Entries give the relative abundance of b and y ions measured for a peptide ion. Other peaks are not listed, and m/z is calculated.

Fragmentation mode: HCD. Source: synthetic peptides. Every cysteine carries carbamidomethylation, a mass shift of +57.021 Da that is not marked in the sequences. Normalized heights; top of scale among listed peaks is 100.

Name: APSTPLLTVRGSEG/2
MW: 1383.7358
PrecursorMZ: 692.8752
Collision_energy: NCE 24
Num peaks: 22
169.097 15 b2
256.129 8 b3
357.177 41 b4
505.237 4 y5
514.790 35 y10^2
518.811 2 b10^2
565.314 10 y11^2
567.314 4 b6
590.838 4 b12^2
604.305 6 y6
608.830 1 y12^2
655.359 10 b13^2
657.357 41 y13^2
680.398 6 b7
705.353 24 y7
781.445 2 b8
818.437 14 y8
931.521 6 y9
1028.573 100 y10
1036.615 1 b10
1129.621 9 y11
1216.653 17 y12

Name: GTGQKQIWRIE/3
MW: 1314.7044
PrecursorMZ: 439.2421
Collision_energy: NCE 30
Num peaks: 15
148.060 7 y1
159.076 20 b2
261.145 4 y2
344.156 3 b4
358.708 2 y5^2
417.246 26 y3
472.251 4 b5
486.785 17 y7^2
528.291 3 b9^2
579.325 39 y9^2
600.310 20 b6
603.325 100 y4
716.409 37 y5
844.468 27 y6
972.562 11 y7

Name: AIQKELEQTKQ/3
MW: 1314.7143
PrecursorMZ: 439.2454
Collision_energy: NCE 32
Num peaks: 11
147.076 100 y1
185.128 59 b2
275.171 74 y2
313.187 15 b3
376.219 40 y3
502.275 19 y8^2
504.278 45 y4
633.320 34 y5
746.404 26 y6
875.447 26 y7
1003.542 13 y8

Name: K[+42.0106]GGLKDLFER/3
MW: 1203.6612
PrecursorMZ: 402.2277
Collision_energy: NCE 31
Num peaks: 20
175.119 39 y1
226.119 8 y3^2
228.134 17 b2
282.661 1 y4^2
285.156 57 b3
304.162 30 y2
321.184 15 b6^2
398.240 10 b4
404.222 19 y6^2
451.230 92 y3
460.764 2 y7^2
489.274 6 y8^2
517.785 51 y9^2
526.335 2 b5
564.314 61 y4
641.362 16 b6
679.341 100 y5
754.446 1 b7
807.436 22 y6
920.520 1 y7

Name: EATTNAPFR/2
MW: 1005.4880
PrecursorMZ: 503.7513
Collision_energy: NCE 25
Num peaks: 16
175.119 7 y1
201.087 20 b2
302.135 6 b3
322.187 6 y2
353.188 9 y6^2
403.182 1 b4
403.711 16 y7^2
419.240 100 y3
439.230 1 y8^2
490.277 68 y4
517.225 2 b5
588.262 3 b6
604.320 73 y5
705.368 40 y6
806.416 44 y7
877.453 2 y8